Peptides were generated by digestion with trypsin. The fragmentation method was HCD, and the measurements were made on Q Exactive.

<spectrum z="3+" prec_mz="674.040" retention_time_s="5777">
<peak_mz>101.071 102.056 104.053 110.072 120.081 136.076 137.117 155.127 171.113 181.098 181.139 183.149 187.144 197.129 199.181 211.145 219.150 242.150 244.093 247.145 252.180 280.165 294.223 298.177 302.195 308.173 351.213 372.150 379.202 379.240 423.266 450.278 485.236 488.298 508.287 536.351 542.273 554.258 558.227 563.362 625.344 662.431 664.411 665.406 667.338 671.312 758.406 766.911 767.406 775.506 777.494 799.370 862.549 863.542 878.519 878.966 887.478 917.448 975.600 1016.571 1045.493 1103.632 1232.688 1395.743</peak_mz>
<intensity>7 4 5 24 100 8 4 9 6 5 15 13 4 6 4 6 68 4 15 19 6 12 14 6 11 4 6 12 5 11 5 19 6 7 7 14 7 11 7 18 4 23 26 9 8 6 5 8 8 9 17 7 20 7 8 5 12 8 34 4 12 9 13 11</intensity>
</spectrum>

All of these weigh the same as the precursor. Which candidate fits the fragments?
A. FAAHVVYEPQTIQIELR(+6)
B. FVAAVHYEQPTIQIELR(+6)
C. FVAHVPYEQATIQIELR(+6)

FVAAVHYEQPTIQIELR(+6), listed as B. Matched b and y ion counts: 11 for A, 17 for B and 8 for C.

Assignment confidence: 99%
Interpreted peaks:
- y(1) +R(+6), 181.14
- y(2) +L, 294.22
- y(3) +E, 423.27
- y(4) +I, 536.35
- y(5) +Q, 664.41
- y(6) +I, 777.49
- y(8) +PT, 975.60
- y(8) 2+, 488.30
- y(9) +Q, 1103.63
- y(10) +E, 1232.69
- y(11) +Y, 1395.74
- y(12) 2+ +H, 766.91
- y(15) 2+ +AAV, 887.48
- b(2) +FV, 247.15
- b(6), 625.34
- b(8) +YE, 917.45
- b(9) +Q, 1045.49
- y(12)-NH3 2+, 758.41
- y(15)-NH3 2+, 878.97
- a(2), 219.15
- int(VA), 171.11
- int(IQ), 242.15
- int(AVH), 308.17
- int(HYEQ), 558.23
- imm. Q, 101.07
- imm. E, 102.06
- imm. H, 110.07
- imm. F, 120.08
- imm. Y, 136.08
- y(12) 2+ M+1, 767.41